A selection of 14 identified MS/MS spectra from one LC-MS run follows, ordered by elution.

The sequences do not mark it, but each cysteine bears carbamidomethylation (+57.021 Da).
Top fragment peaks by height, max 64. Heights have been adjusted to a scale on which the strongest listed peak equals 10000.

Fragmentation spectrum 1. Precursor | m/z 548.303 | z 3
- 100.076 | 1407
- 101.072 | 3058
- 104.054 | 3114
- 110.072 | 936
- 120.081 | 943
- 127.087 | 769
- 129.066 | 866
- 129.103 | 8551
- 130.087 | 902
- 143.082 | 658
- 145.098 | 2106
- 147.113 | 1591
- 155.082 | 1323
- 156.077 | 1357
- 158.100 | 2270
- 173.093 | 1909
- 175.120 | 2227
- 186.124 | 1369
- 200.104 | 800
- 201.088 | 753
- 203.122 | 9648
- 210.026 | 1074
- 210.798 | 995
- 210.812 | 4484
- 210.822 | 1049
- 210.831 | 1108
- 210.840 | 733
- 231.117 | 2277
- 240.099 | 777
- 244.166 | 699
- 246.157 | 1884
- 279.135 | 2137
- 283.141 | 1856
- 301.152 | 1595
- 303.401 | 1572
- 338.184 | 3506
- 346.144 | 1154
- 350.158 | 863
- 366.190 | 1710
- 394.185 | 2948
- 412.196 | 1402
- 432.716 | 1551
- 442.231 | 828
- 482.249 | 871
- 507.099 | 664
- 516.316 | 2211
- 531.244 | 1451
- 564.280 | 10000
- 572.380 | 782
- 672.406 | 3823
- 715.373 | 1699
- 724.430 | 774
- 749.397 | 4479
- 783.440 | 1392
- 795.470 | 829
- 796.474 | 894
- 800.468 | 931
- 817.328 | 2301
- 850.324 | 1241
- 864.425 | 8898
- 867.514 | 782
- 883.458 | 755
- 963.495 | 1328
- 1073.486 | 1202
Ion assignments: y1 at 147.113 | y5 at 516.316 | y7 at 672.406 | y8 at 800.468 | b8 at 715.373 | y1-18 at 129.103 | y1-17 at 130.087 | y8-17 at 783.440 | imm Q at 101.072
Candidate: LKGSGSGQQQGVAQAVK (90%)
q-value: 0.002; Order not shown by the fragments: L1-Q8, G11-V12, A13-V16
Further peaks fit a co-eluting peptide: MVDGKPEYR (2+, m/z 547.77): y1 at 175.120 | b2 at 231.117 | y2 at 338.184 | b3 at 346.144 | y4 at 564.280 | y6 at 749.397 | y7 at 864.425 | y8 at 963.495

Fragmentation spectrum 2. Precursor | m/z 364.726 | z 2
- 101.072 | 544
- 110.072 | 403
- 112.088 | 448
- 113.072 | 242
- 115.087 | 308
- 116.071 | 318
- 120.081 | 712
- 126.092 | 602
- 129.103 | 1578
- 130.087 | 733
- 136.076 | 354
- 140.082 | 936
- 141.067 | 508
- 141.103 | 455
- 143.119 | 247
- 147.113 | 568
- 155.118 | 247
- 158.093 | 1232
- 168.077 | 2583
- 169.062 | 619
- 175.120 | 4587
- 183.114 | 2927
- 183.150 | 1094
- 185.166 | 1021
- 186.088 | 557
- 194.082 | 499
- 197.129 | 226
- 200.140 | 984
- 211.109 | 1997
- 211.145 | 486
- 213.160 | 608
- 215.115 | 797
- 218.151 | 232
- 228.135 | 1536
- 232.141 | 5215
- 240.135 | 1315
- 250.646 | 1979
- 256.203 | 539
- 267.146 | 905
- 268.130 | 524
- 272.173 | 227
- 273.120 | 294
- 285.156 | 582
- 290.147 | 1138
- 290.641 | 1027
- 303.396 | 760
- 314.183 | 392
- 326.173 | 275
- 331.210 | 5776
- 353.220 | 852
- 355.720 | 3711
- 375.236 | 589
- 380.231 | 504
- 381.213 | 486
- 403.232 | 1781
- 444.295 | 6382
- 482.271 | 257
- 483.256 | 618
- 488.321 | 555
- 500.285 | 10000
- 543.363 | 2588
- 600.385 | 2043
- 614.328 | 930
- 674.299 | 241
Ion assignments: y1 at 175.120 | y2 at 232.141 | y3 at 331.210 | y4 at 444.295 | y5 at 543.363 | y6 at 600.385 | b2 at 186.088 | b3 at 285.156 | y2-17 at 215.115 | y3-17 at 314.183 | b2-18 at 168.077 | b2-17 at 169.062 | b3-18 at 267.146 | b3-17 at 268.130 | b4-18 at 380.231 | b4-17 at 381.213 | a1 at 101.072 | a2 at 158.093 | p-18(2+) at 355.720 | int VL-28 at 185.166 | int VL at 213.160 | imm R-17 at 112.088
Candidate: QGVLVGR (99%)
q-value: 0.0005; Order not shown by the fragments: none

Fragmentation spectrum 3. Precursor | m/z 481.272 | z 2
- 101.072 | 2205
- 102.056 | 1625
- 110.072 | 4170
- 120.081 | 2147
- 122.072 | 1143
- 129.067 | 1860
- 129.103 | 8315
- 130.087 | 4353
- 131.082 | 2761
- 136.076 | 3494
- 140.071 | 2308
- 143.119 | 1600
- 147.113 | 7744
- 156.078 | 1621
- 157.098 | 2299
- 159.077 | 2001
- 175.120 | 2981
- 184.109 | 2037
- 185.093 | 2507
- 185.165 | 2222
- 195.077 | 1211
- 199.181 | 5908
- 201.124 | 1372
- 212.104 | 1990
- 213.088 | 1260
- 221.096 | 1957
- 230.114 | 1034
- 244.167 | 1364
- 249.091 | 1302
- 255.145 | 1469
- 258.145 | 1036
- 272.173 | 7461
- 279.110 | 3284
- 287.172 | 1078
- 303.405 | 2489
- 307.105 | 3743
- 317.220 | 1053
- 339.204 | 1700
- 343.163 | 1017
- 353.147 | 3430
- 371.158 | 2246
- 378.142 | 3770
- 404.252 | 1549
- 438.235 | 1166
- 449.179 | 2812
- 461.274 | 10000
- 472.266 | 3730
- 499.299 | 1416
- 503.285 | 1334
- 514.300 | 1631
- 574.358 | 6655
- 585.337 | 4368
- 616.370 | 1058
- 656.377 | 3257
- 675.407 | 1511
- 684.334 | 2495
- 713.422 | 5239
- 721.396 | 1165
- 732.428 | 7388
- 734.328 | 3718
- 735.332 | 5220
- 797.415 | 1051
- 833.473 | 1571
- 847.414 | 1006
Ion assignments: y1 at 147.113 | y3 at 317.220 | y4 at 404.252 | y5 at 461.274 | y6 at 574.358 | y7 at 675.407 | y8 at 732.428 | y9 at 833.473 | b2 at 230.114 | y1-18 at 129.103 | y1-17 at 130.087 | b2-18 at 212.104 | b2-17 at 213.088 | b4-17 at 371.158 | b8-18 at 684.334 | b9-18 at 797.415 | a1 at 101.072 | p-18(2+) at 472.266 | int LGS at 258.145
Candidate: QTGTLGSGIK (99%)
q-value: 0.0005; Order not shown by the fragments: G8-I9

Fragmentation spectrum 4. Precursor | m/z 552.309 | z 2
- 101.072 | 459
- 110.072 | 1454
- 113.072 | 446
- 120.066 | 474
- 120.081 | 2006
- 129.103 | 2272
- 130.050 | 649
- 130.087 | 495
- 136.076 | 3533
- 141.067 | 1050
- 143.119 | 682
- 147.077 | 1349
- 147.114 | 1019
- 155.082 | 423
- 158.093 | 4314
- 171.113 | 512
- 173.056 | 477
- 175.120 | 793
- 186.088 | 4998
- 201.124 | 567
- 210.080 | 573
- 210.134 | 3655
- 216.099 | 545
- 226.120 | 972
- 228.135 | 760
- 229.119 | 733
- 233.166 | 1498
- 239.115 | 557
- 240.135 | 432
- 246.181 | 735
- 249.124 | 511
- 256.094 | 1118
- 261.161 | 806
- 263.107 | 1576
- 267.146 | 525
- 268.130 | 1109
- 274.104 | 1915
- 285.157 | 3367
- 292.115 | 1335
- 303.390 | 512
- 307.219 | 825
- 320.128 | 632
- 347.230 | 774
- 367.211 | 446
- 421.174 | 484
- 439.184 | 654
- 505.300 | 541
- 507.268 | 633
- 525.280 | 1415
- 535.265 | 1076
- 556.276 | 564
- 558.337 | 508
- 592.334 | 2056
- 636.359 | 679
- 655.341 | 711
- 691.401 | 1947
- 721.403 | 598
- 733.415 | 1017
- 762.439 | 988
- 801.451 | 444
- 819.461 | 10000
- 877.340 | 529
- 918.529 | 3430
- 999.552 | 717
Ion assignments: y1 at 147.114 | y2 at 246.181 | y3 at 347.230 | y5 at 505.300 | y6 at 592.334 | y7 at 691.401 | y8 at 762.439 | y9 at 819.461 | y10 at 918.529 | b2 at 186.088 | b3 at 285.157 | y1-18 at 129.103 | y1-17 at 130.087 | y9-18 at 801.451 | b3-18 at 267.146 | b3-17 at 268.130 | a2 at 158.093 | int AV-28 at 143.119 | int AV at 171.113 | int TV at 201.124 | int AVG at 228.135
Candidate: NAVGAVSSATVK (99%)
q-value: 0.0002; Order not shown by the fragments: N1-A2, S8-A9

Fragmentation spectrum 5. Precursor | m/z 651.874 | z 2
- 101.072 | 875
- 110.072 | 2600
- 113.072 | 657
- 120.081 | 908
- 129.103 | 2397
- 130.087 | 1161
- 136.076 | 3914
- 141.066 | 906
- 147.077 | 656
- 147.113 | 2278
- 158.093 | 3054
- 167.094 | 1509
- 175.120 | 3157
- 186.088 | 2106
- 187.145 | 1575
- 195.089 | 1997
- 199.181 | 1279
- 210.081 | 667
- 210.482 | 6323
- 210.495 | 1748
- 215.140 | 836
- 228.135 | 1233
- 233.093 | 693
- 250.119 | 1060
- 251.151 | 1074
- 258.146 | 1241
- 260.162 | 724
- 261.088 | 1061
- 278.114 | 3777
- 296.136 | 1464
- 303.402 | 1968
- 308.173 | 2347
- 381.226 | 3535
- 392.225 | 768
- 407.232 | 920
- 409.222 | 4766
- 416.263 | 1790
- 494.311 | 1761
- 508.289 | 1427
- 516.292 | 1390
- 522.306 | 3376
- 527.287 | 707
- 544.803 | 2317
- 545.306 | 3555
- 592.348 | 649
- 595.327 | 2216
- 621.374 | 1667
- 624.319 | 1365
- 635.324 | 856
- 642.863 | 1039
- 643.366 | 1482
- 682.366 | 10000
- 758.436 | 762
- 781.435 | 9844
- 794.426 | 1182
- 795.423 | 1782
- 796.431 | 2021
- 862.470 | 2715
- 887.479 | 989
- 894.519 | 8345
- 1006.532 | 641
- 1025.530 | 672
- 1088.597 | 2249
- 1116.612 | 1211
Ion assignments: y1 at 175.120 | y3 at 416.263 | y4 at 545.306 | y5 at 682.366 | y6 at 781.435 | y7 at 894.519 | y8(2+) at 516.292 | y9 at 1088.597 | y9(2+) at 544.803 | y10(2+) at 595.327 | b2 at 215.140 | b4 at 409.222 | b5 at 522.306 | b6 at 621.374 | b7 at 758.436 | b8 at 887.479 | y1-17 at 158.093 | a2 at 187.145 | a4 at 381.226 | a5 at 494.311 | p-18(2+) at 642.863 | int GH-28 at 167.094 | int GH at 195.089 | int HL at 251.151 | int TGH at 296.136 | int GHL at 308.173 | imm Q at 101.072 | imm H at 110.072 | p-18(2+)+i at 643.366
Candidate: ITGHLVHELQR (99%)
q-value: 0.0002; Order not shown by the fragments: L9-Q10

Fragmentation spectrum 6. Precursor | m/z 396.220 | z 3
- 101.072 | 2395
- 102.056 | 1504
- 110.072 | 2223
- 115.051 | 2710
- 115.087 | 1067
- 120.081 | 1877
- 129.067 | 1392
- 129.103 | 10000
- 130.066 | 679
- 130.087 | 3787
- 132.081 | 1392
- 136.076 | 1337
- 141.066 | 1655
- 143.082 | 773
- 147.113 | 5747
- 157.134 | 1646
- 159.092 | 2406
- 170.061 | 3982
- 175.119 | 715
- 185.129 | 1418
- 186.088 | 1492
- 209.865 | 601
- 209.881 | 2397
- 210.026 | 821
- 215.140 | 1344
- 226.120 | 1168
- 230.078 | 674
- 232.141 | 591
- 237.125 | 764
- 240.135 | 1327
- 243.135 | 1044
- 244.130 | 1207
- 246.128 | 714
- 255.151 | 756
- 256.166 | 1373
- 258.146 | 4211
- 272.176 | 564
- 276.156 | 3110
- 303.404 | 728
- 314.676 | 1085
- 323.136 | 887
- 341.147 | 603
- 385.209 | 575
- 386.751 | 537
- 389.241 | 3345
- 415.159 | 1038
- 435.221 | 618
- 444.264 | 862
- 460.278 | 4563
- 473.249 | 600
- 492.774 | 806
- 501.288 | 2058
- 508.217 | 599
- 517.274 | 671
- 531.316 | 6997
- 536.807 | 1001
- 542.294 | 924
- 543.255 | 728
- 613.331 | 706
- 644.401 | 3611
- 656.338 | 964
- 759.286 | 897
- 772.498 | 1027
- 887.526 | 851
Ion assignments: y1 at 147.113 | y2 at 276.156 | y3 at 389.241 | y4 at 460.278 | y5 at 531.316 | y6 at 644.401 | y7 at 772.498 | y7(2+) at 386.751 | y8 at 887.526 | y8(2+) at 444.264 | y9(2+) at 501.288 | y10(2+) at 536.807 | b2 at 115.051 | b3 at 186.088 | b5 at 415.159 | b6 at 543.255 | b7 at 656.338 | y1-18 at 129.103 | y1-17 at 130.087 | y2-18 at 258.146 | y9-17(2+) at 492.774 | int GA-28 at 101.072 | int AA-28 at 115.087 | int GA at 129.067 | int AA at 143.082 | int IA-28 at 157.134 | int IA at 185.129 | int LE-28 at 215.140 | int ND at 230.078 | int LE at 243.135 | int DK at 244.130 | int IAA at 256.166 | int AALE at 385.209 | imm E at 102.056
Candidate: GGANDKIAALEK (99%)
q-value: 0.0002; Order not shown by the fragments: none

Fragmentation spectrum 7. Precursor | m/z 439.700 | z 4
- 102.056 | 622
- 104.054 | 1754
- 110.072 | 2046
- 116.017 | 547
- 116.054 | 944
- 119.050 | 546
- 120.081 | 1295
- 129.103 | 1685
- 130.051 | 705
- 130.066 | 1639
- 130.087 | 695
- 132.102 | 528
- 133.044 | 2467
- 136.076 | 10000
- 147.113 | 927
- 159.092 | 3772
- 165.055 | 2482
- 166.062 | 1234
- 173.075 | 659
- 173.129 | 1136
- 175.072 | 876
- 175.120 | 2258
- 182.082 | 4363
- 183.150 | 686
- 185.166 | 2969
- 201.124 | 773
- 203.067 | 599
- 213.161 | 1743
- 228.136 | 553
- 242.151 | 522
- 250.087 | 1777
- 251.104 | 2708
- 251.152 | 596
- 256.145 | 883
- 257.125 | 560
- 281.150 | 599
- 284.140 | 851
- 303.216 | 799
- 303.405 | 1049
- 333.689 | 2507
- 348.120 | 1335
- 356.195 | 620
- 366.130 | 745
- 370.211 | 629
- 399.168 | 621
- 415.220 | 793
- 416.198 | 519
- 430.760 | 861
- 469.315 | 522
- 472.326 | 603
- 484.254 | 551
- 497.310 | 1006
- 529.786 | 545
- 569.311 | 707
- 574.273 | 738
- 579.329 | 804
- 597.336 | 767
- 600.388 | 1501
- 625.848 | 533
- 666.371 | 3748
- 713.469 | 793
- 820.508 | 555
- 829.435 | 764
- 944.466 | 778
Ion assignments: y1 at 175.120 | y2 at 303.216 | y5 at 666.371 | y5(2+) at 333.689 | y6 at 829.435 | y6(2+) at 415.220 | y7 at 944.466 | b2 at 203.067 | b3 at 366.130 | b3-18 at 348.120 | a2 at 175.072 | int PWD at 399.168 | imm E at 102.056 | imm H at 110.072 | imm Y at 136.076 | imm W at 159.092
Candidate: DSYYPWDYPEHKR (99%)
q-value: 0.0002; Order not shown by the fragments: D1-S2, Y4-W6, P9-H11

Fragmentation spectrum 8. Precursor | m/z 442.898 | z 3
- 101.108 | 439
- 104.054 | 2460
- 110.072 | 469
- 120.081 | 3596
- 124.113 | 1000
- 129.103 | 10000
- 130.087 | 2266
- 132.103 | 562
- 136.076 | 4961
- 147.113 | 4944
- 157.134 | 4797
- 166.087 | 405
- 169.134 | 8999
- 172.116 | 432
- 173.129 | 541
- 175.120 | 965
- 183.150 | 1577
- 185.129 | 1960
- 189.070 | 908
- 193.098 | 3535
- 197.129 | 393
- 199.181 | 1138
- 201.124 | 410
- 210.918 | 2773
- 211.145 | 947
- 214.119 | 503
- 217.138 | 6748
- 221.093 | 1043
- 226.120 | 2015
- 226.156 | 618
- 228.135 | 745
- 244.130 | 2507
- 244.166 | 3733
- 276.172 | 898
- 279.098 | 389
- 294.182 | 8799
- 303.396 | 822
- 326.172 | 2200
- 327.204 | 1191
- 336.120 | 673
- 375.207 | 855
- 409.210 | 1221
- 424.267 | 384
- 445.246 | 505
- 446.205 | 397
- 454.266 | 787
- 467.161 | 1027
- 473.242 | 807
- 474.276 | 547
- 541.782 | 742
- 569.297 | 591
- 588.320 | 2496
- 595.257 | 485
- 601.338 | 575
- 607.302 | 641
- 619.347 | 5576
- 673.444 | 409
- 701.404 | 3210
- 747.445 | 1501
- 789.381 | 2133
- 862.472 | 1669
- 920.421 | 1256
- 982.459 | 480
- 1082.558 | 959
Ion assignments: y1 at 147.113 | y2 at 294.182 | y3 at 409.210 | y5 at 619.347 | y6 at 747.445 | y7 at 862.472 | y9 at 1082.558 | y9(2+) at 541.782 | y10(2+) at 607.302 | y1-18 at 129.103 | y1-17 at 130.087 | y2-18 at 276.172 | y5-18 at 601.338 | a2 at 217.138 | int PID at 326.172 | int GYD at 336.120 | int DKPI at 454.266 | int MGYD at 467.161 | int PIDF at 473.242 | imm K at 101.108 | imm M at 104.054 | imm F at 120.081 | imm Y at 136.076
Candidate: IMGYDKPIDFK (99%)
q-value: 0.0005; Order not shown by the fragments: G3-Y4, P7-I8

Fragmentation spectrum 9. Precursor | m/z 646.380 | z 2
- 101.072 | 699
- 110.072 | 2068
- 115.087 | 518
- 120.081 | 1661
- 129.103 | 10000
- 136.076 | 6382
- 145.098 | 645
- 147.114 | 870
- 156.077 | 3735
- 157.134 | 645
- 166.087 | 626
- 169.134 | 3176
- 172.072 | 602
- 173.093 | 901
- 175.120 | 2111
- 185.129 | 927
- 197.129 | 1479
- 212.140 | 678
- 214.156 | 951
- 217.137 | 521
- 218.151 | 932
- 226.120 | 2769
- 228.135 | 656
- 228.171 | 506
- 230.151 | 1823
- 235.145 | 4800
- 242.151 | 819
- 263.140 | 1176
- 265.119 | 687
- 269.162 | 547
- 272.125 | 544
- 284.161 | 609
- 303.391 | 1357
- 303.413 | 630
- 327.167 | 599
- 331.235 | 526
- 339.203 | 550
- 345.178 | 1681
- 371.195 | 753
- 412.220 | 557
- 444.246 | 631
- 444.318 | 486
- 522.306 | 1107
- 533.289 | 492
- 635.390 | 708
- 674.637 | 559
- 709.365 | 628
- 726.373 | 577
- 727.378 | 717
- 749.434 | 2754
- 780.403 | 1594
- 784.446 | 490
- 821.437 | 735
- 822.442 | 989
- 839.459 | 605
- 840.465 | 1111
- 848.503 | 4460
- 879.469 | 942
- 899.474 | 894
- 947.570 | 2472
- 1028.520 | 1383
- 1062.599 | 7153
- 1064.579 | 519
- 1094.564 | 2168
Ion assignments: y1 at 175.120 | y4 at 522.306 | y5 at 635.390 | y6 at 749.434 | y7 at 848.503 | y8 at 947.570 | y9 at 1062.599 | b2 at 230.151 | b3 at 345.178 | b4 at 444.246 | b2-18 at 212.140 | b3-18 at 327.167 | imm F at 120.081
Candidate: TKDVVNITFVR (90%)
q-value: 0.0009; Order not shown by the fragments: T1-K2, T8-V10

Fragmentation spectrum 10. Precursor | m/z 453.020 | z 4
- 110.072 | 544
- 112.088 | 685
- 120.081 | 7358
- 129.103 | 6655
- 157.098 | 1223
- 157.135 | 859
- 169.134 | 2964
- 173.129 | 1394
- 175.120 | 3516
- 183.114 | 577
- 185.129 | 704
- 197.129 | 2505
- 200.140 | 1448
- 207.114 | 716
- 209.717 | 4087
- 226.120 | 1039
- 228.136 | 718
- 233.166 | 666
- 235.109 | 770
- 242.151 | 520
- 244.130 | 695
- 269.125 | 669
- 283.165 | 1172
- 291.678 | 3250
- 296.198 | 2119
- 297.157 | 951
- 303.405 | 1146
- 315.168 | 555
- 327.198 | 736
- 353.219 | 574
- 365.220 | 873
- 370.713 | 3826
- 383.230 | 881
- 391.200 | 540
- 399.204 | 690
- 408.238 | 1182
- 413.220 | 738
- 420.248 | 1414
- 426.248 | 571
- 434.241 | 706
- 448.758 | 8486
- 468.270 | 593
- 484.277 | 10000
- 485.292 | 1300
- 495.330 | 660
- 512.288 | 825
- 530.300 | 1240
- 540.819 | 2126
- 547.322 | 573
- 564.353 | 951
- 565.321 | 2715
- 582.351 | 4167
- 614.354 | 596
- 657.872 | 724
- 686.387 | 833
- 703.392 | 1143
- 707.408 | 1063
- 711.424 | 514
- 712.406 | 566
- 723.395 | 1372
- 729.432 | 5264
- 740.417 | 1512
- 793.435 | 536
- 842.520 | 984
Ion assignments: y1 at 175.120 | y4 at 485.292 | y5(2+) at 291.678 | y6(2+) at 327.198 | y7 at 740.417 | y7(2+) at 370.713 | y8(2+) at 420.248 | y9(2+) at 448.758 | y10(2+) at 484.277 | y11(2+) at 540.819 | y13(2+) at 657.872 | y14(2+) at 707.408 | b2 at 200.140 | b5 at 495.330 | b7 at 729.432 | b7(2+) at 365.220 | b8 at 842.520 | y4-17 at 468.270 | y5-17 at 565.321 | y5-17(2+) at 283.165 | y7-17 at 723.395 | b2-17 at 183.114 | b6-18 at 564.353 | b7-17 at 712.406 | int GV-28 at 129.103 | int GV at 157.098 | int IA-28 at 157.135 | int PV-28 at 169.134 | int IA at 185.129 | int PV at 197.129 | int SF-28 at 207.114 | int GVS-18 at 226.120 | int AGV at 228.136 | int SF at 235.109 | int IAG at 242.151 | int GVS at 244.130 | int PVV at 296.198 | int AGVS at 315.168 | int PVVS at 383.230 | int PPGR at 408.238 | int PVVSF at 530.300 | imm R-17 at 112.088 | imm F at 120.081
Candidate: AKPVVSFIAGVSAPPGRR (98%)
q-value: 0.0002; Order not shown by the fragments: A1-K2, P3-V4, S6-F7, P15-R17

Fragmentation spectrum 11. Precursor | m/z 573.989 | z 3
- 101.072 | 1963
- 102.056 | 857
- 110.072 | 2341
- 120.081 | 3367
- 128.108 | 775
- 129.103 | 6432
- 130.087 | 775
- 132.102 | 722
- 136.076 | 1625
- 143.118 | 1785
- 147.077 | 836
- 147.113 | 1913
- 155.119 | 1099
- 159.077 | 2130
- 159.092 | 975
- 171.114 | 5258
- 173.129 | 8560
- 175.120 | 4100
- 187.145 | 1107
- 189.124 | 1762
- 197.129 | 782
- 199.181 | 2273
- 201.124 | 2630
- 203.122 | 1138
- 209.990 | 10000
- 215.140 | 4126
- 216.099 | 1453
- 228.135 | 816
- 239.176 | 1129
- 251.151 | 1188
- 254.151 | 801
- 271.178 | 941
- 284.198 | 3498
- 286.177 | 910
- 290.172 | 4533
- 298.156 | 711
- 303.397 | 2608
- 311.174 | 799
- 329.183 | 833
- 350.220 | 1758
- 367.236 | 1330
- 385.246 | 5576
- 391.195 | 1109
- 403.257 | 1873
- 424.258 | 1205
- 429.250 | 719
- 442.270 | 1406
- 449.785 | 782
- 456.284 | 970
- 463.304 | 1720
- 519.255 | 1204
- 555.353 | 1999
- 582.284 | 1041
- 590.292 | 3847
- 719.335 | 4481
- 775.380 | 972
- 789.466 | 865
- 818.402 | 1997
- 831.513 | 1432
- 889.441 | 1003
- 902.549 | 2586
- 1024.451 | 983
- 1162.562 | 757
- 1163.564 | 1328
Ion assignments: y1 at 175.120 | y3 at 391.195 | y4 at 519.255 | y5 at 590.292 | y6 at 719.335 | y7 at 818.402 | y8 at 889.441 | b3 at 350.220 | b4 at 463.304 | b8 at 831.513 | b9 at 902.549 | int LAV at 284.198 | imm Q at 101.072 | imm E at 102.056 | imm H at 110.072
Candidate: IVHLPTGLAVEAQSER (99%)
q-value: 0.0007; Order not shown by the fragments: I1-H3, P5-L8, S14-E15

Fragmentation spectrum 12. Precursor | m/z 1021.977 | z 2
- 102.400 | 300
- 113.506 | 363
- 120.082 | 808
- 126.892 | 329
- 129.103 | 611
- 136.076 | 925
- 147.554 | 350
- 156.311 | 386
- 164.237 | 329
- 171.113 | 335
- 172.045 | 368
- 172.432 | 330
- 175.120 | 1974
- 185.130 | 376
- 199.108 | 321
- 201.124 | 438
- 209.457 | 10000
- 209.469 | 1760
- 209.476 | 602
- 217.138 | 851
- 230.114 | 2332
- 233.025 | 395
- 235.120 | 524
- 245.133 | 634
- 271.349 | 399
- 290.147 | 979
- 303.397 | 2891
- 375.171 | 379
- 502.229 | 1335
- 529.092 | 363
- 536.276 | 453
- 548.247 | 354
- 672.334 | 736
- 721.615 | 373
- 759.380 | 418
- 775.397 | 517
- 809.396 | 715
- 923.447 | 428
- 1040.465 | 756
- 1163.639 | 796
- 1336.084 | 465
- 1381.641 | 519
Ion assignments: y1 at 175.120 | y2 at 290.147 | y4 at 502.229 | y6 at 672.334 | y7 at 809.396 | y9 at 1040.465 | y12 at 1381.641 | b2 at 201.124
Candidate: SICTSINNIACHGIPDDR (90%)
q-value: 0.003; Order not shown by the fragments: S1-I2, C3-I6, N7-I9, A10-C11, G13-I14, P15-D16

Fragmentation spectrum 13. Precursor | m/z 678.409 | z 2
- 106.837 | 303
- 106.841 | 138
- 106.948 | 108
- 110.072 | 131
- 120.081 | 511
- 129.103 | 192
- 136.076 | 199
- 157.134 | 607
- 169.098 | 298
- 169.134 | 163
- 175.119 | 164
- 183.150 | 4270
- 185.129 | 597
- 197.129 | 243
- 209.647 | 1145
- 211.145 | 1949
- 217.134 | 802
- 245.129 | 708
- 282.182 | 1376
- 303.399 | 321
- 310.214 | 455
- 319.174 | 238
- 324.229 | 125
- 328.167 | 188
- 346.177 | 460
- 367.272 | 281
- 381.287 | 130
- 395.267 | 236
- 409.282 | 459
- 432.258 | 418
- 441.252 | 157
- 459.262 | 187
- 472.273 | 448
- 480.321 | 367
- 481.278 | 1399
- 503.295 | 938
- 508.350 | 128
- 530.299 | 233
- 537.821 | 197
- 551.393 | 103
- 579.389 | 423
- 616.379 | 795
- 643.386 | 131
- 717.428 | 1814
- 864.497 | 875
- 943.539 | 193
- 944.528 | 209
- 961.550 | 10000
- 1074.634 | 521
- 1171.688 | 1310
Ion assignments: y1 at 175.119 | y3 at 319.174 | y4 at 432.258 | y5 at 503.295 | y6 at 616.379 | y7 at 717.428 | y8 at 864.497 | y9 at 961.550 | y9(2+) at 481.278 | y10 at 1074.634 | y10(2+) at 537.821 | y11 at 1171.688 | b2 at 185.129 | b3 at 282.182 | b4 at 395.267 | y9-18 at 943.539 | y9-17 at 944.528 | y9-18(2+) at 472.273 | a2 at 157.134 | a4 at 367.272 | int AP at 169.098 | int PL-28 at 183.150 | int PL at 211.145 | int PF-28 at 217.134 | int PF at 245.129 | int PFT-18 at 328.167 | int PFT at 346.177 | int LPFT at 459.262 | int PFTLA at 530.299 | int PFTLAL at 643.386 | imm F at 120.081
Candidate: LAPLPFTLALSGR (99%)
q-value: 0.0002; Order not shown by the fragments: L1-A2, S11-G12

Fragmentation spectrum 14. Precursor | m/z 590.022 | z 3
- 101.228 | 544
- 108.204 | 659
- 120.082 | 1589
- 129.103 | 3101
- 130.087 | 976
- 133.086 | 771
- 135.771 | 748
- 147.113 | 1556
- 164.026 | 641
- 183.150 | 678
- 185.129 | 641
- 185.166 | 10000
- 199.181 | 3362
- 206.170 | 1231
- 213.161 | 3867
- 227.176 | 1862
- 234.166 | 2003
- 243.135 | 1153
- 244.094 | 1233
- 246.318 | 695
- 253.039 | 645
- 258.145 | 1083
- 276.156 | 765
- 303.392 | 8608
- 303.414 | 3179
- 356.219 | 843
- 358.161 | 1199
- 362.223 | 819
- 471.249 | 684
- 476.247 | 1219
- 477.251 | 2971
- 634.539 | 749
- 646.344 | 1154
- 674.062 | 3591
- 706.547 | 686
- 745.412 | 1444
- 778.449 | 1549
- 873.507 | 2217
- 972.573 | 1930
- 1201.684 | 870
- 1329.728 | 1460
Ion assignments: y1 at 147.113 | y2 at 276.156 | y5 at 646.344 | y6 at 745.412 | y7 at 873.507 | y8 at 972.573 | y11 at 1329.728 | y13(2+) at 778.449 | b2 at 213.161 | y1-18 at 129.103 | y1-17 at 130.087 | y2-18 at 258.145 | a2 at 185.166 | int LLE at 356.219 | int EEV at 358.161 | int LEEV at 471.249
Candidate: VLLLEEVVKVIQEEK (99%)
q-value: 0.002; Order not shown by the fragments: V1-L2, E5-V7, I11-E13

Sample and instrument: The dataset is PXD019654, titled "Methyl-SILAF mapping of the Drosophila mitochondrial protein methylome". This one is from Drosophila melanogaster. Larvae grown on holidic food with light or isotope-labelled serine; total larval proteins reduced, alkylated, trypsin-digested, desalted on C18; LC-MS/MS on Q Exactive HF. Digested with trypsin. How were the ions fragmented? By HCD.